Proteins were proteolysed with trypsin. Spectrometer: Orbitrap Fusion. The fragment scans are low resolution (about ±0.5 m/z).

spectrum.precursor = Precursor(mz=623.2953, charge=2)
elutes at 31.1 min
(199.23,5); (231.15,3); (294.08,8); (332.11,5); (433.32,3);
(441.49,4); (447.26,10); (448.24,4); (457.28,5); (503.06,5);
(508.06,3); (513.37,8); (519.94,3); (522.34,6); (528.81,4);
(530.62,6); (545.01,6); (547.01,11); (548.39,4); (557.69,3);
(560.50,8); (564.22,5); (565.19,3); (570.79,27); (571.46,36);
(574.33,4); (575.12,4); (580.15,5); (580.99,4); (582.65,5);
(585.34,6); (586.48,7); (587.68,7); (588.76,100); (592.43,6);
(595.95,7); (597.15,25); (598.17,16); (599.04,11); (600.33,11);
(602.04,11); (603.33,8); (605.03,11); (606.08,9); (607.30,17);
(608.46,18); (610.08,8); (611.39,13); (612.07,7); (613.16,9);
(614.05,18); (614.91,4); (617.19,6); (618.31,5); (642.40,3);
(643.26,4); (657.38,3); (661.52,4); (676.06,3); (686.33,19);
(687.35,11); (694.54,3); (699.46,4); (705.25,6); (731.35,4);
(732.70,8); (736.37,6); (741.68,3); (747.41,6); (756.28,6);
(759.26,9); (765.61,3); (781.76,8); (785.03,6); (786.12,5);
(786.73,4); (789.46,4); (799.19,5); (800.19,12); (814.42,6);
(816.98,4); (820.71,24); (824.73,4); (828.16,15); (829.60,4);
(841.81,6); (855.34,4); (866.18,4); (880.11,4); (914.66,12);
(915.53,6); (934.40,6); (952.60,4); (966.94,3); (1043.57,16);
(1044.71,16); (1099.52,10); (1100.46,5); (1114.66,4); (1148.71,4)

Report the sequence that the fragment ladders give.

In neutral form, the 2+ precursor at m/z 623.2953 has a mass of 1244.576 Da.

y fragments, read from the C-terminus, starting with one water and one proton (19.018):
y2 294.08: +275.06 = possibly C(+57.02) + D, or F + K/Q, or K/Q + M(+15.99)
y3 457.28: +163.20 = Y
y4 585.34: +128.06 = K/Q
y5 686.33: +100.99 = T
y7 914.66: +228.33 = possibly D + L/I, or E + V, or M + P, or N + N
y8 1043.57: +128.91 = E
y9 1114.66: +71.09 = A
Difference between MH+ and the last y ion: 130.92 = M

For the b series, read from the N-terminus and start from a proton (1.007):
b(n) 332.11: +331.10 = a gap of unknown composition
b(n) 447.26: +115.15 = D
b(n) 560.50: +113.24 = L/I
b(n) 789.46: +228.96 = possibly D + N, or K/Q + T
b(n) 952.60: +163.14 = Y
b(n) 1099.52: +146.92 = F
What remains between the final b ion and the whole peptide (MH+, less water)? 128.05 = K/Q

Peptide match MAEDLTQYFK; calc. mass 1244.575 Da. The mass differences alone cannot distinguish L from I or K from Q.

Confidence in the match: high
Annotation: 294.08: y2, 332.11: b3, 447.26: b4, 448.24: b4 isotope, 457.28: y3, 560.50: b5, 585.34: y4, 643.26: b6-H2O, 686.33: y5, 687.35: y5 isotope, 789.46: b7, 914.66: y7, 915.53: y7 isotope, 934.40: b8-H2O, 952.60: b8, 1043.57: y8, 1099.52: b9, 1100.46: b9 isotope, 1114.66: y9